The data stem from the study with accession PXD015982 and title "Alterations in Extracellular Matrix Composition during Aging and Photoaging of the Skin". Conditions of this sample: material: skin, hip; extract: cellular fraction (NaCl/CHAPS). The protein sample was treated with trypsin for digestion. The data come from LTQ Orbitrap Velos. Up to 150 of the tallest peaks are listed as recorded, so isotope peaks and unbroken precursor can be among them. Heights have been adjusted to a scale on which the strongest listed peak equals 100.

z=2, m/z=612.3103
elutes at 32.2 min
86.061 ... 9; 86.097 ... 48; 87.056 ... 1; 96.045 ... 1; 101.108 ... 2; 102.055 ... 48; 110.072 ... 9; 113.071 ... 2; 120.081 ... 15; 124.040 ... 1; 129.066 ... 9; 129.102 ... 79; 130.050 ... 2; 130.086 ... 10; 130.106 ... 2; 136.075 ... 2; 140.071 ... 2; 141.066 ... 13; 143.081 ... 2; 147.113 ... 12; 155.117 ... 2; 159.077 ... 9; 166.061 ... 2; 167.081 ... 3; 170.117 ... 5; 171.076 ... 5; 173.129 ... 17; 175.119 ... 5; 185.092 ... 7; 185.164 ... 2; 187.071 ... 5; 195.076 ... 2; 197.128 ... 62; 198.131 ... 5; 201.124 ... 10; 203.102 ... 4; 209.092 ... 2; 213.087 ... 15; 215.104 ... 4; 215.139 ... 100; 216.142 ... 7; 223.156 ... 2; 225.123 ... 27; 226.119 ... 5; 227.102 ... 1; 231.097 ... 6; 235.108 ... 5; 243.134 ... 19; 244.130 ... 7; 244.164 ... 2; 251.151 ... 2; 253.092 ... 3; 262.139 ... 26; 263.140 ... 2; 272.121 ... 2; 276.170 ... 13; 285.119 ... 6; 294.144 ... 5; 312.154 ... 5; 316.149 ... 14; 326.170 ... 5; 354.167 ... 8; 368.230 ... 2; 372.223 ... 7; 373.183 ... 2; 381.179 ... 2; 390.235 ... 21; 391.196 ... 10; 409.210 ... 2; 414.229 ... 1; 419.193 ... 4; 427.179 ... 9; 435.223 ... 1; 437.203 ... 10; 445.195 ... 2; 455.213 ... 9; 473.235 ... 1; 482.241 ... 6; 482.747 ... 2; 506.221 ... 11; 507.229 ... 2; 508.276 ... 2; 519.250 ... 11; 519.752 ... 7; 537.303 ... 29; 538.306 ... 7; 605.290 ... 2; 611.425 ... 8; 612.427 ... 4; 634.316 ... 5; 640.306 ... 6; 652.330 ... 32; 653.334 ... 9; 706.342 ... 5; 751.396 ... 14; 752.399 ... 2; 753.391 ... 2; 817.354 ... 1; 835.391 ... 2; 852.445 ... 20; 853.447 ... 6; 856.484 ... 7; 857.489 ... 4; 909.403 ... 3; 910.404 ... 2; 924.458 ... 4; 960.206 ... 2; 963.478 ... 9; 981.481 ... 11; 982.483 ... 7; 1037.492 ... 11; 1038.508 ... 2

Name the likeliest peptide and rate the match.
  ELETVDFKDK (almost certain)

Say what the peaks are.
86.10	L/I immonium
101.11	K immonium
102.06	a1
120.08	F immonium
129.10	y1-H2O
130.09	y1-NH3
130.11	y1-H2O M+1
147.11	y1
173.13	internal TV-CO
201.12	internal TV
203.10	internal ET-CO
213.09	internal ET-H2O
215.10	internal VD
215.14	a2
216.14	a2 M+1
225.12	b2-H2O
231.10	internal ET
243.13	b2
244.13	y2-H2O
262.14	y2
263.14	y2 M+1
276.17	internal FK
316.15	internal TVD
354.17	b3-H2O
372.22	y3-H2O
390.24	y3
391.20	internal DFK
445.20	internal ETVD
455.21	b4-H2O
473.24	b8-NH3++
482.24	y8-H2O++
506.22	internal DFKD
537.30	y4
538.31	y4 M+1
634.32	y5-H2O
652.33	y5
653.33	y5 M+1
751.40	y6
752.40	y6 M+1
852.45	y7
853.45	y7 M+1
963.48	y8-H2O
981.48	y8
982.48	y8 M+1